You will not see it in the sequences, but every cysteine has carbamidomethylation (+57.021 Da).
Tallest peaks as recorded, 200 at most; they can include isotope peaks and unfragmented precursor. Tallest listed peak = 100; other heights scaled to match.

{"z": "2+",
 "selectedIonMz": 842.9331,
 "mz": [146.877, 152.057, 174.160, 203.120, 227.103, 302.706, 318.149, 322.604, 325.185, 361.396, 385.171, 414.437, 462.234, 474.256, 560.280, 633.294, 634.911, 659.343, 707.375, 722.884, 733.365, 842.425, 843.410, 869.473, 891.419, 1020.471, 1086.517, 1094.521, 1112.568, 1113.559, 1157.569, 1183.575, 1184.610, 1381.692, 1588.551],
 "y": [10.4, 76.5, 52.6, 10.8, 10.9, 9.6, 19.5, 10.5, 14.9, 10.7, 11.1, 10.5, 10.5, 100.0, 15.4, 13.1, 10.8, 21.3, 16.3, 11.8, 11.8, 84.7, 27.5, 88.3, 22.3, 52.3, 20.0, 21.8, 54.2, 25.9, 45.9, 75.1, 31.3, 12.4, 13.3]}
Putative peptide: MVSALAGGEPGQLPETK (0.90)
Modified residues: none
Chemical formula: C72H121N19O25S
Monoisotopic mass: 1683.8502 Da
Precursor mass error: +0.9 ppm
Matched intensity: 26%
Bonds covered: 4 of 16
From protein: Myb-binding protein 1A-like protein (CELE_R02F2.7, Q21649)
Protein positions: 211-227
Species: Caenorhabditis elegans
Observed mass: 1683.852 Da
Residues whose order the peaks leave open: M1-S3, A4-A6, G7-E9, P10-L13, P14-K17
Peak annotations:
- a2, 203.120
- b3, 318.149
- y4, 474.256
- y8, 869.473
- y11, 1112.568

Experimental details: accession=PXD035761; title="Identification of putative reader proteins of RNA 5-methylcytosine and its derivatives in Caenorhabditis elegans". The sample originates from Caenorhabditis elegans. Recorded for this sample: material: whole worm lysate, RNA bait pulldown; time: gravid adult; medium: NGM plates with E. coli HB101. The proteins had been digested by trypsin. Tandem mass spectra were obtained on Q Exactive. Where isotope peaks gave a fragment's charge, it was converted to its singly charged m/z.